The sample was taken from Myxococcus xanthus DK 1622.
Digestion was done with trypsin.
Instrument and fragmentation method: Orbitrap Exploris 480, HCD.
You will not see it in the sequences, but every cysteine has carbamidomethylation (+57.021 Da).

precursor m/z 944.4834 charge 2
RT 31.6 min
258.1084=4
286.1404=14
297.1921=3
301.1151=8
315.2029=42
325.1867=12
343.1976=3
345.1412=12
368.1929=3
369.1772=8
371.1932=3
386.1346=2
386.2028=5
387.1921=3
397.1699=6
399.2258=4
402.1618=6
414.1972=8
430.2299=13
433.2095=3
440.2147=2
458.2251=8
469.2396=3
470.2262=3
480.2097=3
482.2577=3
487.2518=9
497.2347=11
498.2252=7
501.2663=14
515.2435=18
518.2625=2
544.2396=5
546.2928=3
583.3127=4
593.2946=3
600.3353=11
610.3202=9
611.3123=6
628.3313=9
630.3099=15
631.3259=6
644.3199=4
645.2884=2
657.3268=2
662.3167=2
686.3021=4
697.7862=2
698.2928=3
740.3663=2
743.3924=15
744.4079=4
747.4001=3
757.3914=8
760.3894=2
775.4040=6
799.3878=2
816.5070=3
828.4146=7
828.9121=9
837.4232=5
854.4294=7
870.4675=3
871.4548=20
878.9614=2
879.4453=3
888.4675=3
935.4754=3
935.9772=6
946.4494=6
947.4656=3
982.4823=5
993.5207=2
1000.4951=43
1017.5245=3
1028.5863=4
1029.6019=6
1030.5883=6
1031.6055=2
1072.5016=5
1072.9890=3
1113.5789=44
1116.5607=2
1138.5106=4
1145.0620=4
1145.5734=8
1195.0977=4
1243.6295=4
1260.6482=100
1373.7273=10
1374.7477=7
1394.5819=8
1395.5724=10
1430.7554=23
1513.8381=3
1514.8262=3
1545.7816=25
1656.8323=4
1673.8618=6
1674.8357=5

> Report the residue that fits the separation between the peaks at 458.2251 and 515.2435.
Gap: 57.0184 | Match: glycine (G) | Residue mass: 57.0215

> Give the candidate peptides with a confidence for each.
ITQDGIFLEQLEADPAK
Probability: 0.90

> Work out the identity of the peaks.
m/z 258.1084: internal-EQ
m/z 286.1404: internal-DGI
m/z 297.1921: y3-H2O
m/z 301.1151: internal-QDG
m/z 315.2029: y3
m/z 325.1867: b3-H2O
m/z 343.1976: b3
m/z 345.1412: internal-TQD
m/z 371.1932: internal-LEQ
m/z 402.1618: internal-TQDG
m/z 414.1972: internal-QDGI
m/z 430.2299: y4
m/z 433.2095: internal-DGIF
m/z 440.2147: b4-H2O
m/z 458.2251: b4
m/z 487.2518: a5
m/z 497.2347: b5-H2O
m/z 501.2663: y5
m/z 515.2435: b5
m/z 518.2625: internal-FLEQ
m/z 600.3353: a6
m/z 610.3202: b6-H2O
m/z 628.3313: b6
m/z 630.3099: y6
m/z 743.3924: y7
m/z 747.4001: a7
m/z 757.3914: b7-H2O
m/z 775.4040: b7
m/z 828.4146: y15-H2O(2+)
m/z 828.9121: y15-NH3(2+)
m/z 837.4232: y15(2+)
m/z 854.4294: y8-NH3
m/z 870.4675: b8-H2O
m/z 871.4548: y8
m/z 935.4754: p-H2O(2+)
m/z 935.9772: p-NH3(2+)
m/z 982.4823: y9-H2O
m/z 1000.4951: y9
m/z 1017.5245: b9
m/z 1113.5789: y10
m/z 1243.6295: y11-NH3
m/z 1260.6482: y11
m/z 1373.7273: y12
m/z 1430.7554: y13
m/z 1545.7816: y14

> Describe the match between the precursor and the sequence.
The calculated m/z is 944.4886, so the error is -5.5 ppm.

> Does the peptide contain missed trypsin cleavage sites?
No, none.